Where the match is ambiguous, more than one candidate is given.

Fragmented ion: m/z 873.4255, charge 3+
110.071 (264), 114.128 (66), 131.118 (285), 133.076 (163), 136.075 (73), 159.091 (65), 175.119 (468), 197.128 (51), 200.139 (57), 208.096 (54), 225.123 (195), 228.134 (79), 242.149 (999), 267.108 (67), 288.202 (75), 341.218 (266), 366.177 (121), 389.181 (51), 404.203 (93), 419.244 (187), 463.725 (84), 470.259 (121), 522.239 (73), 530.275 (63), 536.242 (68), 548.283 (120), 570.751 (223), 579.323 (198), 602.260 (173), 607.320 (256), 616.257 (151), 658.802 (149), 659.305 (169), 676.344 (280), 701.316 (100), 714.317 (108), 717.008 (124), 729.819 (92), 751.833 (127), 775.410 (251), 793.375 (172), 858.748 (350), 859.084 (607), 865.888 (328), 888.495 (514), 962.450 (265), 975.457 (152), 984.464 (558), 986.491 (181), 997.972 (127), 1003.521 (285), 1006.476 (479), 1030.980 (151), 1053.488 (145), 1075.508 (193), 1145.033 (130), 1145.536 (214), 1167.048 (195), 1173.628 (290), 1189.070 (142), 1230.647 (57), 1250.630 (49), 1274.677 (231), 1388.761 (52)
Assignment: LQVEHPVTEC[+57.0215]ITGLDLVQEMIR plus a calcium ion in place of two protons (+37.947 Da), site not determined, probability 0.90
From protein: Propionyl-CoA carboxylase alpha chain, mitochondrial (PCCA, P05165); Observed mass: 2617.255 Da
Identified fragments:
ion	m/z
b2	242.149
y7	888.495
y17²⁺	1006.476
y1	175.119
b15²⁺	865.888
y10	1173.628
y8	1003.521
y5	676.344
b3	341.218
immonium H	110.071
b5	607.320
y6	775.410
y11	1274.677
a5	579.323
b2-NH3	225.123
y3	419.244
y8-NH3	986.491
b10²⁺	616.257
y20²⁺	1189.070
b13²⁺	751.833
y17-NH3²⁺	997.972
b4	470.259
int(VEH)	366.177
y4	548.283
b12-H2O²⁺	714.317
int(QV)	228.134
y2	288.202
b9²⁺	536.242
int(EH)	267.108
y4-H2O	530.275
int(QV-CO)	200.139
int(PV)	197.128

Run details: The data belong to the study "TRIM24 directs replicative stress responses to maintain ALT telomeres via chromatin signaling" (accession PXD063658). This one is from Homo sapiens. The study develops BLOCK-ID, a proximity-biotinylation proteomic method to identify proteins at stressed replication forks, and uses BioID of TRIM24 to study its role in ALT telomere maintenance in human cells. Biotinylated proteins are captured on streptavidin beads and identified by LC-MS/MS. Recorded for this sample: material: cells; extract: streptavidin pull-down of biotinylated proteins. The sample was digested using trypsin. MS2 spectra: HCD, acquired on Orbitrap Fusion Lumos.